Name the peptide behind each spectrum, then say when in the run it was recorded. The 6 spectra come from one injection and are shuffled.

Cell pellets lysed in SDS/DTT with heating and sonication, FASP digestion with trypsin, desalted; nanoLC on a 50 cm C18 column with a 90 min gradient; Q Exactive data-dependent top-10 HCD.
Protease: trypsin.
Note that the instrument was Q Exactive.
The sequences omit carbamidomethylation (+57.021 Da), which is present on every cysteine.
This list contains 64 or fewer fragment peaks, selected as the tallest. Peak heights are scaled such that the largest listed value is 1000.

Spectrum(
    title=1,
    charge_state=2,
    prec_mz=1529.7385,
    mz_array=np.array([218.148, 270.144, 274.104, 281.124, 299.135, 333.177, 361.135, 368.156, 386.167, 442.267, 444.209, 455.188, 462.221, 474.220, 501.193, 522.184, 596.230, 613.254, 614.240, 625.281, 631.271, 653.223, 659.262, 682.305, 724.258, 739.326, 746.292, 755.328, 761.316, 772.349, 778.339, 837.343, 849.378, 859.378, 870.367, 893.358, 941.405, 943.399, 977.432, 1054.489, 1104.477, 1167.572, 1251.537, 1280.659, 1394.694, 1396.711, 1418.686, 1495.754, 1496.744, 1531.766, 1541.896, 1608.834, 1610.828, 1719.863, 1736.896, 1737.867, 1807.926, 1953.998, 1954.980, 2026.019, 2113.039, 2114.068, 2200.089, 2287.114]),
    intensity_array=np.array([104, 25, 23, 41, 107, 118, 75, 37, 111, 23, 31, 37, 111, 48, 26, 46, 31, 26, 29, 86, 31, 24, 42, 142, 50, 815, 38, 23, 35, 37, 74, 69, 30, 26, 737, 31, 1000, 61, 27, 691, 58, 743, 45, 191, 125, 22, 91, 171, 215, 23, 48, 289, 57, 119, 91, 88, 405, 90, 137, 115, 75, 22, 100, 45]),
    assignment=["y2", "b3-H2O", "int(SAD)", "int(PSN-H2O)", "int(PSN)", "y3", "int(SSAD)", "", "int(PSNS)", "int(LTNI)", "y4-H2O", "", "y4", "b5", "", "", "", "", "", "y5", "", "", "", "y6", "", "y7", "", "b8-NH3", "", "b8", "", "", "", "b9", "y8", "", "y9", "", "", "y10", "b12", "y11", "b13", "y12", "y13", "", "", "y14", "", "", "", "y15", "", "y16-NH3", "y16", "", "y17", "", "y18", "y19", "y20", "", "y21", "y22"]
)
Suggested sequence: ISSADPSNSSSAFAQLTNILLAMGGYEDAK (confidence 0.99)
Recorded at 97.2 min

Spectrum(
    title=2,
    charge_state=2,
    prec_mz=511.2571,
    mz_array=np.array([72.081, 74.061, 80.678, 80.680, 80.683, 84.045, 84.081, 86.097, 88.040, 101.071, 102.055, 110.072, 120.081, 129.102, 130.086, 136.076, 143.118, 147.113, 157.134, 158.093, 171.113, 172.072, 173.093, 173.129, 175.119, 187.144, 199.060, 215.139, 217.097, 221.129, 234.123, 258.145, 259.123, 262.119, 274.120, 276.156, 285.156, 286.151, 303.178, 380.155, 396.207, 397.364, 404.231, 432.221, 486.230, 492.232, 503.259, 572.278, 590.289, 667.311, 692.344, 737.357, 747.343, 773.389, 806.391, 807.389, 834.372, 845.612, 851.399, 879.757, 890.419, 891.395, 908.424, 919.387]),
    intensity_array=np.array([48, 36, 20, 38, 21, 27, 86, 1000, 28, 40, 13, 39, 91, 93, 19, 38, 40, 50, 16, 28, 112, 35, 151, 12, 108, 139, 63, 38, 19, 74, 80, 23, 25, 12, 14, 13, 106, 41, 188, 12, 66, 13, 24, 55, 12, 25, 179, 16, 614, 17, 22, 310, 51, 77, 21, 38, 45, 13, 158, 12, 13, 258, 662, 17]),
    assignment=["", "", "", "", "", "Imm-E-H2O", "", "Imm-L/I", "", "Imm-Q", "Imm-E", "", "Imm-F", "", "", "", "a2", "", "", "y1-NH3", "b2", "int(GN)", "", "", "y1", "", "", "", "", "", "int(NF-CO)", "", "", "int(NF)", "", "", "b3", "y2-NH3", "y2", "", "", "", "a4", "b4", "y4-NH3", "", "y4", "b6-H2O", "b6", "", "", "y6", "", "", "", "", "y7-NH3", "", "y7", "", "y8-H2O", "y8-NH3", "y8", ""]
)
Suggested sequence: IGNFSAEQR (confidence 0.99)
Recorded at 28.3 min

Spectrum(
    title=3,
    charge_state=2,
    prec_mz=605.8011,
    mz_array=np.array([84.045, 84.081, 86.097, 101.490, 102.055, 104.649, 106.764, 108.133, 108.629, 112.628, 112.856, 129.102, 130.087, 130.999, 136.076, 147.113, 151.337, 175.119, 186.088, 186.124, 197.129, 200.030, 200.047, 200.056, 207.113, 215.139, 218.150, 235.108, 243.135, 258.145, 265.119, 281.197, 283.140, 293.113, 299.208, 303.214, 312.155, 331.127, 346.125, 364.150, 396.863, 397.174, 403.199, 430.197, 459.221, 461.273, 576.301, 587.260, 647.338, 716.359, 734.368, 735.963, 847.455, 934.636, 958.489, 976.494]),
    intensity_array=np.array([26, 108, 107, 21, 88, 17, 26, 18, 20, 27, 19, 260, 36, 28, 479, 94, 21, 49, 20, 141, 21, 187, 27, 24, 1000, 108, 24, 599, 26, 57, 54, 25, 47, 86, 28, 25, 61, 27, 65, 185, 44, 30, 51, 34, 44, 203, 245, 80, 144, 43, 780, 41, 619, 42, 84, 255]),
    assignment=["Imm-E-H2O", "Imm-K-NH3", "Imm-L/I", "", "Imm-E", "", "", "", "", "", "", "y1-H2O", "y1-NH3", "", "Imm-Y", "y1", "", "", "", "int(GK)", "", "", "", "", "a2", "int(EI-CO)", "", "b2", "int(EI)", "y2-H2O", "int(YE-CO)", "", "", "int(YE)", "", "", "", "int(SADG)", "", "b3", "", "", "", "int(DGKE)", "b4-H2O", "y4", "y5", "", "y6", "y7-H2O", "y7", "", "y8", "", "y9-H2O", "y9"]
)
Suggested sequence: AYEISADGKEK (confidence 0.99)
Recorded at 22.4 min

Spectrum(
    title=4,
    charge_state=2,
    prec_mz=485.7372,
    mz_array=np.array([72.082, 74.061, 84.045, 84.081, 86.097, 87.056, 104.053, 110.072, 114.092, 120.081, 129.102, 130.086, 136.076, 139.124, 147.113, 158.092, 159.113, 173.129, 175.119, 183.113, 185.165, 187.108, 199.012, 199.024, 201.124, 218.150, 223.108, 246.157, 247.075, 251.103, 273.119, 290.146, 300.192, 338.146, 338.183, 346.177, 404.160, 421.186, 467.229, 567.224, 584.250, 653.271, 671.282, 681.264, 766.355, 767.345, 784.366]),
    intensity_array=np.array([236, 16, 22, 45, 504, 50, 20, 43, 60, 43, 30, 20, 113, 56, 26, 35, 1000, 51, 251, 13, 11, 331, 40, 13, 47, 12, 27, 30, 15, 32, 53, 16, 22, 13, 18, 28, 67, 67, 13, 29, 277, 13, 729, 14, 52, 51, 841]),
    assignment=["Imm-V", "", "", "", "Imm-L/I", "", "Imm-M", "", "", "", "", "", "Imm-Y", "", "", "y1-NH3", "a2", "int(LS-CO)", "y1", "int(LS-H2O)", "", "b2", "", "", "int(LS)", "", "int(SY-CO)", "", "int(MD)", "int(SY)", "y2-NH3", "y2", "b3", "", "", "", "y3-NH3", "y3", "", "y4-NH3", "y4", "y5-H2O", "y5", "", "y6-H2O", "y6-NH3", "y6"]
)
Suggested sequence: SVLSYMDR (confidence 0.99)
Recorded at 43.9 min

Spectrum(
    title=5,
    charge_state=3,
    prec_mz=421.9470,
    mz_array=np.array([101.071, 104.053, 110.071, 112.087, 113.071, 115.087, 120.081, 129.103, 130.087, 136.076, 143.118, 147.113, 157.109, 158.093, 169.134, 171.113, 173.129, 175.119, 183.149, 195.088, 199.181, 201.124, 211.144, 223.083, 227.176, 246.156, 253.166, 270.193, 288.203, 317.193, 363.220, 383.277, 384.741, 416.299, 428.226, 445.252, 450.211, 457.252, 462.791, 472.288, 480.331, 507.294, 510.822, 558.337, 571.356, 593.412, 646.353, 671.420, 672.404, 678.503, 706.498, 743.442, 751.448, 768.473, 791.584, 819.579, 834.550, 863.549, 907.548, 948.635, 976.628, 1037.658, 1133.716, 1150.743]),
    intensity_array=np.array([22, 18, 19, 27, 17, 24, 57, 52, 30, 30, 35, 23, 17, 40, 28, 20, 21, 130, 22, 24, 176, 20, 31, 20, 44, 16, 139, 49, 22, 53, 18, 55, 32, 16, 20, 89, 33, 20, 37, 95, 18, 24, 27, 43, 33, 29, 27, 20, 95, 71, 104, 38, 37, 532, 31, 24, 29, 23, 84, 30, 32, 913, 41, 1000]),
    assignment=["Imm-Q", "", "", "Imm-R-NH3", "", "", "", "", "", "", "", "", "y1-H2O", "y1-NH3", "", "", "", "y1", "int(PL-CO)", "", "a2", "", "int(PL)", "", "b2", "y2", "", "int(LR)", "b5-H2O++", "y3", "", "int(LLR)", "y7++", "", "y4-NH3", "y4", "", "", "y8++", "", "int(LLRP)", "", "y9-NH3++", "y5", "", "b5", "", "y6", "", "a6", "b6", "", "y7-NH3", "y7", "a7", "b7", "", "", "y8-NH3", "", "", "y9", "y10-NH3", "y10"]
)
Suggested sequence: ILLRPLLQAAR (confidence 0.99)
Recorded at 47.7 min

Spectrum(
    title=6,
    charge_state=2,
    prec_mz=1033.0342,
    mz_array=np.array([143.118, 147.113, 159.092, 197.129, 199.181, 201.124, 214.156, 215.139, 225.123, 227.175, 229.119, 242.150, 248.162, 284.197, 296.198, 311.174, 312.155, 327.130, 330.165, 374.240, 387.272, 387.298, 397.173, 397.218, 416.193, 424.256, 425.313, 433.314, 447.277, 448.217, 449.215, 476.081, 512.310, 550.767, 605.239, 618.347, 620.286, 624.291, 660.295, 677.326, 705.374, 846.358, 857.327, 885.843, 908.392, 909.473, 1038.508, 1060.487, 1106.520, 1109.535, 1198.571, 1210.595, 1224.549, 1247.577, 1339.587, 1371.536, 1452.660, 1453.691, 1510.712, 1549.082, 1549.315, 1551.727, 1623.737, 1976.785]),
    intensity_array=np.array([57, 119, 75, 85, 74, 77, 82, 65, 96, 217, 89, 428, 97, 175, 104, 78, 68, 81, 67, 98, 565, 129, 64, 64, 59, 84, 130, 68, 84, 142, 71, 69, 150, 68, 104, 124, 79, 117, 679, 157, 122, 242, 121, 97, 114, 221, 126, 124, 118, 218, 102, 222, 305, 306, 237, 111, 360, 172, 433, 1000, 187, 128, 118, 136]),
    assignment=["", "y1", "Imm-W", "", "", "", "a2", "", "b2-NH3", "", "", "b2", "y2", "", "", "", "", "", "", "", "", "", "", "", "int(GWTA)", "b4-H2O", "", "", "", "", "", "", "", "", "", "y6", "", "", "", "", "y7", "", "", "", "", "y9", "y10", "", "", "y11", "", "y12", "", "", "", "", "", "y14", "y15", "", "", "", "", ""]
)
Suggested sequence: IQLSIGGWTAEGFSDAALTK (confidence 0.99)
Probable co-eluting peptide: VIAVEVLDYTLGEPDESGR (2+), giving 284.20 = b3, 448.22 = y4, 512.31 = b5, 660.30 = y6, 846.36 = y8, 1060.49 = y10
Recorded at 73.2 min